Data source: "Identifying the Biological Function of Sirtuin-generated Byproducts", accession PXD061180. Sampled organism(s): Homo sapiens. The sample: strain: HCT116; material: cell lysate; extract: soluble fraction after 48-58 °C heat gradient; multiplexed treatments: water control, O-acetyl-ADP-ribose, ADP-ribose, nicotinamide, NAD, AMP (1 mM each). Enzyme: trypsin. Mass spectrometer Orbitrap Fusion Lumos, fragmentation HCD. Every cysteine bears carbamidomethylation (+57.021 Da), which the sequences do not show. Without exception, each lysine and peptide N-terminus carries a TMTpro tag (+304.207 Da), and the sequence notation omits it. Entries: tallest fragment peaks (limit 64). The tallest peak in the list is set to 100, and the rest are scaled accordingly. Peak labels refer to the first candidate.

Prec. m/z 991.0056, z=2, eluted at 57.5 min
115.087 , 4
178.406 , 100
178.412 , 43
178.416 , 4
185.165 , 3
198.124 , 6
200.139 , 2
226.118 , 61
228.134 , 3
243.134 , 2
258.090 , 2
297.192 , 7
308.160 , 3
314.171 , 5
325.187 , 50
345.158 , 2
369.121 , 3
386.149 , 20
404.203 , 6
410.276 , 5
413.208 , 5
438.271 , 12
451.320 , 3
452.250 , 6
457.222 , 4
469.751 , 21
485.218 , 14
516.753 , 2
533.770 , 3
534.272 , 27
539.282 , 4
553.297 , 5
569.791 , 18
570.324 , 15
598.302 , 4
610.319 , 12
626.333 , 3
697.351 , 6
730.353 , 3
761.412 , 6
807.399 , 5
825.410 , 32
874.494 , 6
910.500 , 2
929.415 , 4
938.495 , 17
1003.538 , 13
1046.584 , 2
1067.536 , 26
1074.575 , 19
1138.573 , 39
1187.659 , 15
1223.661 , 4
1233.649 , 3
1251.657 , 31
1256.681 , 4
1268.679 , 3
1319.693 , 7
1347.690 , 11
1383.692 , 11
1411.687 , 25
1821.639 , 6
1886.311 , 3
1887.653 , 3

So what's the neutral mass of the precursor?
1979.997 Da = 2 × (m/z − 1.00728).

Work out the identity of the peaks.
570.324 [y(5)], 730.353 [y(6)], 452.250 [b(1)], 539.282 [b(2)], 610.319 [b(3)], 697.351 [b(4)], 825.410 [b(5)], 938.495 [b(6)], 1067.536 [b(7)], 1138.573 [b(8)], 1251.657 [b(9)], 1411.687 [b(10)], 228.134 [y(2)-H2O], 553.297 [y(5)-NH3], 761.412 [b(5)-CH4SO], 807.399 [b(5)-H2O], 874.494 [b(6)-CH4SO], 1003.538 [b(7)-CH4SO], 1074.575 [b(8)-CH4SO], 1187.659 [b(9)-CH4SO], 1233.649 [b(9)-H2O], 1347.690 [b(10)-CH4SO], 910.500 [a(6)], 1223.661 [a(9)], 1383.692 [a(10)], 314.171 [internal LEA], 325.187 [internal PQV], 345.158 [internal ALC], 386.149 [internal CPQ], 438.271 [internal PQVI], 485.218 [internal CPQV]

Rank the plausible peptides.
M[+15.9949]SASQLEALCPQVIN
Confidence in the match: 99%

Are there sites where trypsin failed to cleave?
Count: 0.

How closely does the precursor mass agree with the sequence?
The m/z should be 991.0063 in theory, so the error is -0.7 ppm.

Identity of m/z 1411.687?
The annotation at m/z 1411.687 is b(10), which stands for the first 10 residues (MSASQLEALC), charge 1+.